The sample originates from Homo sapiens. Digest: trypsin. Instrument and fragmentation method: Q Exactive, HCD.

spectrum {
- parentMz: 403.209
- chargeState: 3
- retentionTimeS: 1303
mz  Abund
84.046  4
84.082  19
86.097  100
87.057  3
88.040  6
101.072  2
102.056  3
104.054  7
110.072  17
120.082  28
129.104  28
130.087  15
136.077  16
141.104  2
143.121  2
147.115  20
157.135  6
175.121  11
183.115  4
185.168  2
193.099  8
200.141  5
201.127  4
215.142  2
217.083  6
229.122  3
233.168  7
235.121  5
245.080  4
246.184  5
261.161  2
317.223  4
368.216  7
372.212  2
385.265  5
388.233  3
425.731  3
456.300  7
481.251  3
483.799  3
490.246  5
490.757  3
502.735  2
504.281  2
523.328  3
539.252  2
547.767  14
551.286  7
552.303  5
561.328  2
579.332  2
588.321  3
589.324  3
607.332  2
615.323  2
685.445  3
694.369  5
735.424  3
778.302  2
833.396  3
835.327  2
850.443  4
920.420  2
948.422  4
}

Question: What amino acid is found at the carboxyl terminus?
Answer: Lysine, symbol K.

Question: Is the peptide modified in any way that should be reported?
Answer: Negative.

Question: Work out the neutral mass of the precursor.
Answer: By the relation M = (m/z − 1.00728) × 3, M is 1206.605 Da.

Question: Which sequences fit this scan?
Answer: IDEDFRDGLK, almost certain

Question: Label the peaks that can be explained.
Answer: 86.097 (imm L/I); 129.104 (y1-H2O); 120.082 (imm F); 147.115 (y1); 84.082 (imm K-NH3); 130.087 (y1-NH3); 547.767 (y9++); 368.216 (y6++); 217.083 (internal-DE-CO); 88.040 (imm D); 317.223 (y3); 948.422 (b8); 201.127 (a2); 84.046 (imm E-H2O); 245.080 (internal-DE); 229.122 (b2); 102.056 (imm E); 425.731 (y7++); 735.424 (y6); 481.251 (y8-H2O++); 920.420 (a8); 539.252 (y9-NH3++)

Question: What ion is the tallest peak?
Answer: For m/z 86.097, the assignment is imm L/I: the immonium ion of leucine or isoleucine.